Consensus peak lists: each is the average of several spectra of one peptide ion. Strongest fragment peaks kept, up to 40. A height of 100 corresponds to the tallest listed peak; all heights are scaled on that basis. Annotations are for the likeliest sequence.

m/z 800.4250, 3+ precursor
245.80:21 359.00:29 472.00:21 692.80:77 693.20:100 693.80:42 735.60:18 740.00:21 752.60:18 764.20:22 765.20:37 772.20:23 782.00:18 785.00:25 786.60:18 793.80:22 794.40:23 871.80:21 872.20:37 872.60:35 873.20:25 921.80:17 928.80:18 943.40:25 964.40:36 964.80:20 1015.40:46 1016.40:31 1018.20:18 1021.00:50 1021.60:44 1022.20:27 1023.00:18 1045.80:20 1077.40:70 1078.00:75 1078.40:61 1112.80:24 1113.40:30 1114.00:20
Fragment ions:
ion	m/z
y13++	693.20
b20++	1078.00
b19++	1021.00
b9	1015.40
b18++	964.40
y8	872.60
b9 iso1	1016.40
b21++	1113.40
y3	359.00
b7	772.20
p-H2O+++	794.40
b14++	764.20
y4	472.00
y16++	871.80
y2	245.80
b17++	928.80
y17++	921.80
Potential peptides: {"VIVVFVDGWPSDNVEEAAILAR": "90%"}
Chemical formula: C110H171N27O33
Calculated monoisotopic mass: 2398.2533 Da
Intensity explained: 46%
Cleavages seen: 10 of 21

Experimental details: The sample was prepared from Danio rerio. The method of fragmentation was CID. Fragment tolerance: 0.5 m/z.